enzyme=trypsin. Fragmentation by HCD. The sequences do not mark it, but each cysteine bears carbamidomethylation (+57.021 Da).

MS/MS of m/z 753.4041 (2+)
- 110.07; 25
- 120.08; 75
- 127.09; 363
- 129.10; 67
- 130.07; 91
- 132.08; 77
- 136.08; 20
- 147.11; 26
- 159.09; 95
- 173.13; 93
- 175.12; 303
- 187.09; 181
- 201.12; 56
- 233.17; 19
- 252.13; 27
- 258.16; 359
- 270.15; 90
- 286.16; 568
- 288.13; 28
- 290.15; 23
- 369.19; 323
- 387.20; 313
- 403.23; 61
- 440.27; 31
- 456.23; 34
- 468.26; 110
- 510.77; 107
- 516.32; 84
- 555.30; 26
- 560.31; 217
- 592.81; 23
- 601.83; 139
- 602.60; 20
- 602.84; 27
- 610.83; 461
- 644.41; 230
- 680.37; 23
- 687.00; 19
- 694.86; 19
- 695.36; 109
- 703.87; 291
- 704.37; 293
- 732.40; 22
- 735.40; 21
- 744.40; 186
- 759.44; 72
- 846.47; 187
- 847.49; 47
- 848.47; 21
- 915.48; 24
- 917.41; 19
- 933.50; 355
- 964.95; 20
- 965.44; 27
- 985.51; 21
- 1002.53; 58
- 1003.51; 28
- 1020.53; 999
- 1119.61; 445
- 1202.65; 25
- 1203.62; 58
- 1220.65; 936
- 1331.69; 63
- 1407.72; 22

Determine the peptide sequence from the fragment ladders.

Precursor m/z = 753.4041, charge = 2+, neutral mass = 1504.794 Da.

y series from the C-terminal end, starting value H2O + H+ (19.018):
y1 175.12: +156.10 = R
y2 290.15: +115.03 = D
y3 403.23: +113.08 = L/I
y4 516.32: +113.09 = L/I
y5 644.41: +128.09 = K
y6 759.44: +115.03 = D
y7 846.47: +87.03 = S
y8 933.50: +87.03 = S
y9 1020.53: +87.03 = S
y10 1119.61: +99.08 = V
y11 1220.65: +101.04 = T
How far from the last y ion to MH+? 285.15 = a mass that would fit E + R, or V + W

The b series goes from the N-terminus, and its starting value is a proton (1.007):
b2 286.16: +285.15 = a mass that would fit E + R, or V + W
b3 387.20: +101.04 = T
b? 1331.69: +944.49 = residues left unassigned
End of the b ladder to MH+ - H2O: 156.10 = R

That gives {285.15}TVSSSDKLLDR; these steps do not settle the rest. L is written for L/I.

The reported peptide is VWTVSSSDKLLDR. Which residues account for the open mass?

285.15: VW, 285.148 by calculation
The whole peptide comes to 1504.789 Da, against 1504.794 measured.

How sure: very strong
Ion assignments: 159.09 W immonium; 173.13 int. TV-CO; 175.12 y(1); 201.12 int. TV; 258.16 a(2); 286.16 b(2); 288.13 int. WT; 290.15 y(2); 369.19 b(3)-H2O; 387.20 b(3); 403.23 y(3); 468.26 b(4)-H2O; 510.77 y(9)^2; 516.32 y(4); 555.30 b(5)-H2O; 560.31 y(10)^2; 601.83 y(11)-H2O^2; 610.83 y(11)^2; 644.41 y(5); 695.36 y(12)-NH3^2; 703.87 y(12)^2; 704.37 y(12)^2 M+1; 744.40 prec-H2O^2; 759.44 y(6); 846.47 y(7); 915.48 y(8)-H2O; 933.50 y(8); 1002.53 y(9)-H2O; 1003.51 y(9)-NH3; 1020.53 y(9); 1119.61 y(10); 1202.65 y(11)-H2O; 1203.62 y(11)-NH3; 1220.65 y(11); 1331.69 b(12)